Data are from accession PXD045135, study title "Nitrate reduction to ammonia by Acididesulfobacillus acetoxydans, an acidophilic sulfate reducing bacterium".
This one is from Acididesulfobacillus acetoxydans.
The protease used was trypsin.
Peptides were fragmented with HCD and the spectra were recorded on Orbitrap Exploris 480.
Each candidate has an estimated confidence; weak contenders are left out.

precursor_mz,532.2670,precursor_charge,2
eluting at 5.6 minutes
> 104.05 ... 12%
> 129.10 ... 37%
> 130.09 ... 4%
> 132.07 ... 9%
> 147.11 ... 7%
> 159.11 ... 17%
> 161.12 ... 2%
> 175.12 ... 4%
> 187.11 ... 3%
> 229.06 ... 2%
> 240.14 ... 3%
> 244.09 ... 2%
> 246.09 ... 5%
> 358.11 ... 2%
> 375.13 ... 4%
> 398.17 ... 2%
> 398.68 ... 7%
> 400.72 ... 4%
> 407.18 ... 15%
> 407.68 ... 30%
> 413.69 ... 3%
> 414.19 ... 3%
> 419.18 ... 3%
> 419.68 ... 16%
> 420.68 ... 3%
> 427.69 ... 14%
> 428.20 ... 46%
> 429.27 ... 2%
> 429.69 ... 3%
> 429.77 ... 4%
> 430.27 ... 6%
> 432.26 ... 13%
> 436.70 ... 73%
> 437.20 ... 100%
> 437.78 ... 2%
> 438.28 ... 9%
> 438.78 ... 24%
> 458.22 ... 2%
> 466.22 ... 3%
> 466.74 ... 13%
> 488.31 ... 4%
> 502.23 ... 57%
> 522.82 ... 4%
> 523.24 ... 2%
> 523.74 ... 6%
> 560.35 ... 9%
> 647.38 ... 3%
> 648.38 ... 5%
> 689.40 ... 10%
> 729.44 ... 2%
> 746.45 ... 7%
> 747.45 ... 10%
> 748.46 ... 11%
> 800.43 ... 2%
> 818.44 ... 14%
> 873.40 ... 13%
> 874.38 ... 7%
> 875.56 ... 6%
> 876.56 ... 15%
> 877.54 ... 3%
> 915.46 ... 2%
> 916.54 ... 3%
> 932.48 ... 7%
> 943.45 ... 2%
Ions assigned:
436.70 → b8-NH3++
818.44 → y7+
432.26 → y4+
466.74 → y8++
104.05 → imm M
689.40 → y6+
560.35 → y5+
932.48 → y8+
523.74 → precursor-NH3++
246.09 → b2+
175.12 → y1+
400.72 → y7-H2O++
375.13 → b3+
229.06 → b2-NH3+
915.46 → y8-NH3+
358.11 → b3-NH3+
800.43 → y7-H2O+
Candidate: MNEEKGLSR
ID confidence: 0.99
Mods: none | Theoretical neutral mass: 1062.5128 Da | Precursor mass error: +6.3 ppm | Cleavages seen: 6 of 8 | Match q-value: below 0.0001 | Protein match: Cobalamin biosynthesis protein CbiG (DEACI_2576, A0A8S0Y3B3) | Residues whose order the peaks leave open: G6-S8